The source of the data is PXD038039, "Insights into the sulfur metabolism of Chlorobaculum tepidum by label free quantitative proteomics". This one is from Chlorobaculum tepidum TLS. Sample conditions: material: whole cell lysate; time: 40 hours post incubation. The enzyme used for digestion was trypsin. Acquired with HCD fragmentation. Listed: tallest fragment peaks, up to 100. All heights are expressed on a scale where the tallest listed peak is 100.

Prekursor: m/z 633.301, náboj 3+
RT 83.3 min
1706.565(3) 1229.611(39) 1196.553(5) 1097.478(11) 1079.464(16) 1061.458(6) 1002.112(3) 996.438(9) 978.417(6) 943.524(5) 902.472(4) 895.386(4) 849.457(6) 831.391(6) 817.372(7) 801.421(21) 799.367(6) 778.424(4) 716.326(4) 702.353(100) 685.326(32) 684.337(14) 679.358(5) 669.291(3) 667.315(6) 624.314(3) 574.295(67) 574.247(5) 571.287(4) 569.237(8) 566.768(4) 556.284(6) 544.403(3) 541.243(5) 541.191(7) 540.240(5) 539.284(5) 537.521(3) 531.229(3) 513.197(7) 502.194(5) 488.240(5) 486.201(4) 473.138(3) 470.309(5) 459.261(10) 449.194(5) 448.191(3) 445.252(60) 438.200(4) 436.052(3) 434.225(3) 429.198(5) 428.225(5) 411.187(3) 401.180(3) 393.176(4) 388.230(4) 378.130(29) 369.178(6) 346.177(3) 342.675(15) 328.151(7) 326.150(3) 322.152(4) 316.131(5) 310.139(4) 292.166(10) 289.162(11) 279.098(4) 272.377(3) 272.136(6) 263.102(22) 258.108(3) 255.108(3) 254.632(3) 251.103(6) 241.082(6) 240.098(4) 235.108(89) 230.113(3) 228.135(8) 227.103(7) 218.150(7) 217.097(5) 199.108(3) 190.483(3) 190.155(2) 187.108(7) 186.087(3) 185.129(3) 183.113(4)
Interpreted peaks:
199.108	internal-PE-CO
227.103	internal-PE
228.135	internal-VQ
230.113	internal-QE-CO
235.108	a2
240.098	internal-QE-H2O
251.103	internal-DY-CO
258.108	internal-QE
263.102	b2
272.136	y2-NH3
279.098	internal-DY
289.162	y2
292.166	internal-YK
310.139	internal-PET-H2O
328.151	internal-PET
342.675	y6-H2O²⁺
378.130	b3
388.230	y3
428.225	y4-NH3
429.198	internal-PETT
445.252	y4
448.191	b7²⁺
513.197	a4
540.240	b9-H2O²⁺
541.191	b4
556.284	y5-H2O
574.295	y5
669.291	b5
679.358	y12²⁺
684.337	y6-H2O
685.326	y6-NH3
702.353	y6
801.421	y7
895.386	b7
902.472	y8
978.417	b8-H2O
996.438	b8
1079.464	b9-H2O
1097.478	b9
1196.553	b10
1229.611	y11
Sequences that fit:
1. DFDYKPETTVQEGVNR | 0.99
Mods: none
Formula: C82H124N22O30
Calculated mass: 1896.8854 Da
Cleavages seen: 12 of 15
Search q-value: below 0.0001
Protein match: NAD-dependent epimerase/dehydratase family protein (CT0230, Q8KFU2)
Protein's organism: Chlorobaculum tepidum
Observed mass: 1896.881 Da
Order taken from the database: D1-F2, P6-E7, N15-R16